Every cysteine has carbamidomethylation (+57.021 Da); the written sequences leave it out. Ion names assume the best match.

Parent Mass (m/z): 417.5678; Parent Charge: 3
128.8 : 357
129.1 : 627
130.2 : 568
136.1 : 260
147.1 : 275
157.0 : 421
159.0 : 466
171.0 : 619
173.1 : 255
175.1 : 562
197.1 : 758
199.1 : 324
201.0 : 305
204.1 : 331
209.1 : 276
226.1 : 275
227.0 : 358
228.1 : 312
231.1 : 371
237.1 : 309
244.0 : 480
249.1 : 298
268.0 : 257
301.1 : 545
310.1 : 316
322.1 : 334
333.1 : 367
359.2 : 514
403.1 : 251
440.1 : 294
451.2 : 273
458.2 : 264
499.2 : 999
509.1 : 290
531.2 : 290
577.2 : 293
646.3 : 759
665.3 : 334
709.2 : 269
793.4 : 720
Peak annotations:
- 129.1: y1-H2O
- 147.1: y1
- 226.1: y2-H2O
- 231.1: b2
- 244.0: y2
- 359.2: b3
- 440.1: b4-H2O
- 458.2: b4
- 499.2: y4
- 646.3: y5
- 793.4: y6
Suggested sequence: DDKVFFVRPK (prob. 99%)
Mods: none; Formula: C59H91N15O15; Monoisotopic mass: 1249.6819 Da; Precursor error: -0.3 ppm; Cleavages seen: 7 of 9; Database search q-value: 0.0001; Protein's organism: Trichodesmium erythraeum

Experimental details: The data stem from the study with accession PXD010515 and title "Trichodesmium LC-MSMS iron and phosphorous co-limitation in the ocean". In terms of species, the sample is from Trichodesmium erythraeum IMS101. Experimental condition: strain: IMS101. The protein sample was treated with trypsin for digestion. Instrument = Orbitrap Fusion. The fragment scans are low resolution (about ±0.5 m/z).